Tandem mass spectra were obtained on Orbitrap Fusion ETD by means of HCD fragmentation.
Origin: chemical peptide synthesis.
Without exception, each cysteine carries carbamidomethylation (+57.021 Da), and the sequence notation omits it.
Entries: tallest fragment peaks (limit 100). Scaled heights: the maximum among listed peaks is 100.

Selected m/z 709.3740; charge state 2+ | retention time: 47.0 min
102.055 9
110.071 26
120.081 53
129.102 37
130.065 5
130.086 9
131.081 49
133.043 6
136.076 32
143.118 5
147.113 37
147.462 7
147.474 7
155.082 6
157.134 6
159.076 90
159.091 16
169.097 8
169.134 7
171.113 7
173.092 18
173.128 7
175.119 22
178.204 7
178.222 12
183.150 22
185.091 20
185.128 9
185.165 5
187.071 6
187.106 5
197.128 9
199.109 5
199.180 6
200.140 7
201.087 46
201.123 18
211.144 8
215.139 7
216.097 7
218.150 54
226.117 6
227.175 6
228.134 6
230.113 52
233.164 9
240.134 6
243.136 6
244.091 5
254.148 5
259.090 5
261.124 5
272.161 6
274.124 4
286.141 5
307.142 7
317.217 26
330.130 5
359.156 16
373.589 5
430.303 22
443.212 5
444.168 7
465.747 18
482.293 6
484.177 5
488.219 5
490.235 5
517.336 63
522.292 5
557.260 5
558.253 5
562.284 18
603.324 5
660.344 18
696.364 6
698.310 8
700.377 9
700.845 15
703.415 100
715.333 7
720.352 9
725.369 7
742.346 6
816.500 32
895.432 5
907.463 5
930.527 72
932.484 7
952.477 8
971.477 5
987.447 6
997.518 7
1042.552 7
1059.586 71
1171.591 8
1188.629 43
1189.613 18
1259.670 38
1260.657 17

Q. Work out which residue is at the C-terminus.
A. K, lysine.

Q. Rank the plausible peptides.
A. SAAEENLWSLVAK
Estimated confidence: high
Other possibilities: none in contention

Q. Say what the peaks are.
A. 102.055: E immonium | 129.102: y1-H2O | 130.086: y1-NH3 | 131.081: a2 | 143.118: internal VA-CO | 147.113: y1 | 159.076: b2 | 159.091: W immonium | 171.113: internal VA | 173.092: internal AE-CO | 200.140: y2-H2O | 201.087: internal AE | 201.123: y2-NH3 | 216.097: internal EN-CO | 218.150: y2 | 228.134: internal NL | 230.113: b3 | 244.091: internal EN | 259.090: internal EE | 274.124: internal WS | 317.217: y3 | 330.130: internal AEE | 359.156: b4 | 430.303: y4 | 444.168: internal AEEN | 517.336: y5 | 703.415: y6 | 715.333: b7 | 816.500: y7 | 1042.552: y9-NH3 | 1059.586: y9 | 1171.591: y10-NH3 | 1188.629: y10 | 1189.613: y10 isotope | 1259.670: y11 | 1260.657: y11 isotope

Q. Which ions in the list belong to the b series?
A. b2, b3, b4 and b7.

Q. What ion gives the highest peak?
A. The peak at m/z 703.415 is assigned to y6, which represents the last 6 residues (WSLVAK), charge 1+.